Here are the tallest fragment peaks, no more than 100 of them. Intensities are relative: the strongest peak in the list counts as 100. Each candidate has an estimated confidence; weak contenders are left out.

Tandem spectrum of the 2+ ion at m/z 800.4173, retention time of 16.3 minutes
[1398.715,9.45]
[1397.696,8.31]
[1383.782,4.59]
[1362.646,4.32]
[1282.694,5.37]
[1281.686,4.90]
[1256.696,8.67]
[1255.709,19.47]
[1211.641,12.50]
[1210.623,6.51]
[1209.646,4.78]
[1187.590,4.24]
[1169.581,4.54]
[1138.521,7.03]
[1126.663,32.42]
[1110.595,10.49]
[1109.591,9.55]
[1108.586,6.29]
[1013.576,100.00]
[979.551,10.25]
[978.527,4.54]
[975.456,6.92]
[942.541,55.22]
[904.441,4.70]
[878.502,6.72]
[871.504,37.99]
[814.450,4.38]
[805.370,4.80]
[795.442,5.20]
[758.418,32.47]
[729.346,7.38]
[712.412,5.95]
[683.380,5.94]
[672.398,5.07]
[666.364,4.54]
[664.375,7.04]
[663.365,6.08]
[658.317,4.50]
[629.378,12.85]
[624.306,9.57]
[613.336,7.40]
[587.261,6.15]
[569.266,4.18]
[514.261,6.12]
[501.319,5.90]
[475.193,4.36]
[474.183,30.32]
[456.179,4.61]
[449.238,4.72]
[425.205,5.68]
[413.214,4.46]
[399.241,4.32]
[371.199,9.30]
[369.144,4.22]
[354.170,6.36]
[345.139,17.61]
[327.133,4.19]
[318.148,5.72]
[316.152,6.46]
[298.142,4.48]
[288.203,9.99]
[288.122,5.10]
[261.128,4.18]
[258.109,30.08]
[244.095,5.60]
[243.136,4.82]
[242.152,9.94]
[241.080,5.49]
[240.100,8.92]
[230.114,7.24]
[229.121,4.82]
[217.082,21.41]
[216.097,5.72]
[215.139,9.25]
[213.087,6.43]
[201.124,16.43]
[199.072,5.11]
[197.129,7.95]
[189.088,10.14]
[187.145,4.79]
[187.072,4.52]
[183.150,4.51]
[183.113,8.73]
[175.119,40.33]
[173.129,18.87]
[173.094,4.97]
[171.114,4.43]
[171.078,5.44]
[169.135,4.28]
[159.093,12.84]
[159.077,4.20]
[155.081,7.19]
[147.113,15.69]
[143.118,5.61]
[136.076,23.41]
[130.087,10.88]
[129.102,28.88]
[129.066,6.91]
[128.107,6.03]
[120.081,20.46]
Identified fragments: 175.119 = y1+, 288.203 = y2+, 501.319 = y4+, 629.378 = y5+, 758.418 = y6+, 871.504 = y7+, 942.541 = y8+, 1013.576 = y9+, 1126.663 = y10+, 1255.709 = y11+, 1383.782 = y12+, 217.082 = b2+, 345.139 = b3+, 474.183 = b4+, 587.261 = b5+, 658.317 = b6+, 729.346 = b7+, 683.380 = y12-H2O++, 199.072 = b2-H2O+, 327.133 = b3-H2O+, 456.179 = b4-H2O+, 569.266 = b5-H2O+, 189.088 = a2+, 215.139 = int. EI-CO, 230.114 = int. EQ-CO, 240.100 = int. EQ-H2O, 243.136 = int. EI, 258.109 = int. EQ
Top candidate: SEQEIAALEQNVIR (99%)
Mods: none
Matched intensity: 50%
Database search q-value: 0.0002
Neutral mass: 1598.820 Da
Stretches of unproven order: S1-E2, N11-V12

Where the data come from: Protease: trypsin. Fragmentation was done with HCD.